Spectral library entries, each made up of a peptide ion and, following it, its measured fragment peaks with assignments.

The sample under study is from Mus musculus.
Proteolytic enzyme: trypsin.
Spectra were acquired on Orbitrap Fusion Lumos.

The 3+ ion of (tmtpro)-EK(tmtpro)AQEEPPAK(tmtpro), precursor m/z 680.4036
175.119	3	?
179.170	3	?
230.170	21	?
232.176	3	?
233.180	10	?
266.149	3	int PPA
284.159	2	?
303.198	3	?
305.214	15	cleaved tag
321.209	2	?
323.224	2	?
325.187	2	?
338.134	3	?
362.235	6	?
388.258	2	?
388.288	9	?
396.207	2	?
401.271	2	?
406.262	2	a1
412.253	2	?
419.786	3	?
434.257	9	b1
451.284	2	?
451.320	25	y1
452.252	2	?
455.303	3	?
459.273	2	?
464.291	2	?
484.291	3	?
514.164	3	?
519.334	2	?
522.357	11	y2
532.340	2	?
555.325	3	?
556.326	7	?
559.336	2	?
580.361	4	?
601.398	2	y3-H2O
615.372	3	?
619.410	42	y3
621.383	2	?
644.301	9	?
661.872	3	?
671.878	2	?
698.451	2	y4-H2O
708.424	4	?
715.458	2	?
716.462	100	y4
716.537	2	?
761.450	2	int K(tmtpro)AQE
827.495	6	y5-H2O
838.554	2	?
845.495	4	?
866.560	11	b2
890.494	2	?
904.516	4	?
908.535	5	?
937.597	9	b3
939.530	7	?
974.548	3	y6
991.577	3	?
1007.569	2	?
1009.571	2	?
1019.538	2	?
1033.562	3	?
1037.572	2	?
1065.653	14	b4
1094.585	2	?
1102.606	2	y7
1134.641	4	?
1135.637	9	?
1145.578	2	?
1162.605	6	?
1163.601	12	?
1166.704	5	a5
1173.648	2	y8
1184.633	2	?
1187.638	2	?
1194.697	26	b5
1199.648	3	?
1202.666	2	?
1204.642	5	?
1205.772	2	?
1260.653	2	?
1264.680	2	?
1295.740	4	a6
1295.777	46	?
1323.739	46	b6
1359.665	7	?
1420.793	11	b7
1445.792	2	?
1700.904	2	?
1716.901	4	?
1718.918	9	?
1722.942	2	?
1724.948	4	?
1734.976	2	?
1865.065	2	?
1879.057	18	?
2021.184	3	?
Reliability: high